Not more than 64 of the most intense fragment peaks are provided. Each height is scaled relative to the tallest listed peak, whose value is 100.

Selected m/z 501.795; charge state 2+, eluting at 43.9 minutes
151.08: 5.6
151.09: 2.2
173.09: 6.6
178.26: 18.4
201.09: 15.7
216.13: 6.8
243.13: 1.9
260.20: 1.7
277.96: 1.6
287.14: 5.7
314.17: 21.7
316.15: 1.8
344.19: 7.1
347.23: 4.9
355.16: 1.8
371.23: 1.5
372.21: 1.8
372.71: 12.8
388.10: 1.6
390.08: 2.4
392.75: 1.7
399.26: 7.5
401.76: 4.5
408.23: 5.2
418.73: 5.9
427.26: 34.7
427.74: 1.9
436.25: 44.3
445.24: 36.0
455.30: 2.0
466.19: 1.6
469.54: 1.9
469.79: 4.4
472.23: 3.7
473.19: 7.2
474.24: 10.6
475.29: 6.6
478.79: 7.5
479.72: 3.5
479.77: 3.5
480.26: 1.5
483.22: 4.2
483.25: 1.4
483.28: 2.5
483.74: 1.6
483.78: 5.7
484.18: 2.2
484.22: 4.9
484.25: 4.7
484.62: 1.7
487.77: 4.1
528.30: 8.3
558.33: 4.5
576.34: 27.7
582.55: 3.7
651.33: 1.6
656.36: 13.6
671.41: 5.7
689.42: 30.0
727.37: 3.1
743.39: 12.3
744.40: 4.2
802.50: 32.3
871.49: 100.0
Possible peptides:
* AEIITQSKL, 99%
Molecular formula: C44H79N11O15
Share of listed intensity explained: 73%
Backbone bonds with an ion: 7 of 8
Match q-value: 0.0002
Protein match: Cas scaffolding protein family member 4 (CASS4, Q9NQ75)
Location: 700-708
Taxon: Homo sapiens
Neutral mass: 1001.575 Da
Identified fragments: 173.09 -> a(2) | 201.09 -> b(2) | 216.13 -> int SK | 243.13 -> int EI | 260.20 -> y(2) | 314.17 -> b(3) | 344.19 -> int QSK | 347.23 -> y(3) | 392.75 -> y(7)-H2O++ | 399.26 -> a(4) | 401.76 -> y(7)++ | 427.26 -> b(4) | 427.74 -> b(8)-NH3++ | 436.25 -> b(8)++ | 445.24 -> int TQSK | 475.29 -> y(4) | 528.30 -> b(5) | 558.33 -> y(5)-H2O | 576.34 -> y(5) | 656.36 -> b(6) | 671.41 -> y(6)-H2O | 689.42 -> y(6) | 743.39 -> b(7) | 802.50 -> y(7) | 871.49 -> b(8)

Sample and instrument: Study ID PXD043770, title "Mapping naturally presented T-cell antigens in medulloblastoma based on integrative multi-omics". Sample: Homo sapiens. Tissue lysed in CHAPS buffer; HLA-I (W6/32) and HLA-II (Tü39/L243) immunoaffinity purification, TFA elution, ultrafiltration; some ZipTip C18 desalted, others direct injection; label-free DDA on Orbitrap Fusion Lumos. Experimental condition: material: brain tumor tissue; clinical group: medulloblastoma; extract: HLA class I immunoprecipitation (W6/32). Measurement was carried out with no protease digestion. Instrument = Orbitrap Fusion Lumos; fragmentation = CID.